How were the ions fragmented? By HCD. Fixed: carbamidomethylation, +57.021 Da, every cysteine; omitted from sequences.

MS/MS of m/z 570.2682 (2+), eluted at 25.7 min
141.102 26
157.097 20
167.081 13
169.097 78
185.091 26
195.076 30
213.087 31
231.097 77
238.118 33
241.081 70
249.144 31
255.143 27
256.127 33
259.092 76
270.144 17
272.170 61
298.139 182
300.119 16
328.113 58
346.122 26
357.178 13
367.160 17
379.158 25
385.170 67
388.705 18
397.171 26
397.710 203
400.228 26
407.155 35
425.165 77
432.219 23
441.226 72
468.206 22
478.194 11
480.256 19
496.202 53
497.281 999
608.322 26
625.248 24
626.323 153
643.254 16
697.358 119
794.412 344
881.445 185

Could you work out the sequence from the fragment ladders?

Precursor m/z 570.2682, charge 2+, neutral mass 1138.522 Da.

Reading from the C-terminal end, the y series starts at water plus a proton (19.018):
y2 272.170: +253.152 = perhaps P + R (order unknown)
y? 400.228: +128.058 = perhaps Q, or A + G (order unknown)
y? 497.281: +97.053 = P
y? 626.323: +129.042 = E
y? 697.358: +71.035 = A
y? 794.412: +97.054 = P
y? 881.445: +87.033 = S
Gap between the last y ion and the whole peptide (MH+): 258.08 = a mass that would fit E + E

Starting from a proton (1.007), the b series reads from the N-terminus:
b2 259.092: +258.085 = a mass that would fit E + E
b3 346.122: +87.030 = S
b? 643.254: +297.132 = a gap of unknown composition

What the steps support is [258.085]SPAEP[128.058][253.152]; they leave the rest open.

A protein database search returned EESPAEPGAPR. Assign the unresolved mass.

258.085: EE, 258.085 by calculation
128.058: GA, 128.059 by calculation
253.152: PR, 253.154 by calculation
The peptide's calculated mass is 1138.525 Da.

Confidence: 0.99
Peaks accounted for:
y5: 497.281
y8: 794.412
y8^2+: 397.710
y9: 881.445
internal-PAE: 298.139
y6: 626.323
y7: 697.358
internal-PA: 169.097
a2: 231.097
b4-18: 425.165
b2: 259.092
y9^2+: 441.226
b2-18: 241.081
internal-ESPA: 385.170
y2: 272.170
b3-18: 328.113
b5-18: 496.202
internal-SPA: 256.127
internal-SPA-18: 238.118
y5^2+: 249.144
y2-17: 255.143
internal-SP: 185.091
b3: 346.122
y4: 400.228
internal-PA-28: 141.102
b6-18: 625.248
y9-18^2+: 432.219
internal-SP-28: 157.097
y5-17: 480.256
y8-18^2+: 388.705
b6: 643.254
internal-SP-18: 167.081